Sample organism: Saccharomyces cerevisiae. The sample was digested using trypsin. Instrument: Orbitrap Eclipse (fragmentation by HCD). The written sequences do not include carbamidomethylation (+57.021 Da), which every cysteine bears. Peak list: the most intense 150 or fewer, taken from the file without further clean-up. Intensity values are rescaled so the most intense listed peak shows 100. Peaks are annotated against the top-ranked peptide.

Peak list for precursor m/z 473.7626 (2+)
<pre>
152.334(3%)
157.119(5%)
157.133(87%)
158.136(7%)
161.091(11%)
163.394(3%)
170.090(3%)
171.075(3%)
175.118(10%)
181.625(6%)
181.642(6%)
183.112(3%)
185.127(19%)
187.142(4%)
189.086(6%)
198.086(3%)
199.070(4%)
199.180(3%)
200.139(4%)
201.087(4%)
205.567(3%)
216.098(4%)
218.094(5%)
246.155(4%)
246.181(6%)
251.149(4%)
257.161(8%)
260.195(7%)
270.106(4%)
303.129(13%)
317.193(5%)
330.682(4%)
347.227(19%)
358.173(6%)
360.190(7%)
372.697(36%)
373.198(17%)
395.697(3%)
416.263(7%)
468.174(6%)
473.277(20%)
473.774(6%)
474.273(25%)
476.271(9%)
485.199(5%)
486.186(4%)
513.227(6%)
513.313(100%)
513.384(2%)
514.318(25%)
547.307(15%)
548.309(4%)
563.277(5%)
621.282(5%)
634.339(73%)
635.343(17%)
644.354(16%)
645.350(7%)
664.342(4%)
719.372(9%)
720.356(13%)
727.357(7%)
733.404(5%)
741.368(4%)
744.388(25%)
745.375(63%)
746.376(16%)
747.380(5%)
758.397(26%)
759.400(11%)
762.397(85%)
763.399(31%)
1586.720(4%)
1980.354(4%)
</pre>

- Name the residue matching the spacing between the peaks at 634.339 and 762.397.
  A residue mass of 128.059, that of glutamine (Q), matches the observed gap of 128.058.

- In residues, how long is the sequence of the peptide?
  Peptide length = 9 residues.

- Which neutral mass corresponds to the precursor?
  945.511 Da, where the mass equals 2 times (m/z − 1.00728).

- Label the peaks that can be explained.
  m/z 157.133: a2+
m/z 158.136: a2+ M+1
m/z 185.127: b2+
m/z 198.086: int. QS-H2O
m/z 201.087: int. AE
m/z 216.098: int. QS
m/z 260.195: y2+
m/z 347.227: y3+
m/z 372.697: y7-H2O++
m/z 373.198: y7-H2O++ M+1
m/z 476.271: y4+
m/z 547.307: y5+
m/z 548.309: y5+ M+1
m/z 634.339: y6+
m/z 635.343: y6+ M+1
m/z 744.388: y7-H2O+
m/z 745.375: y7-NH3+
m/z 746.376: y7-NH3+ M+1
m/z 747.380: y7-NH3+ M+2
m/z 762.397: y7+
m/z 763.399: y7+ M+1

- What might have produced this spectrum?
  * AIQSAESIK - near certain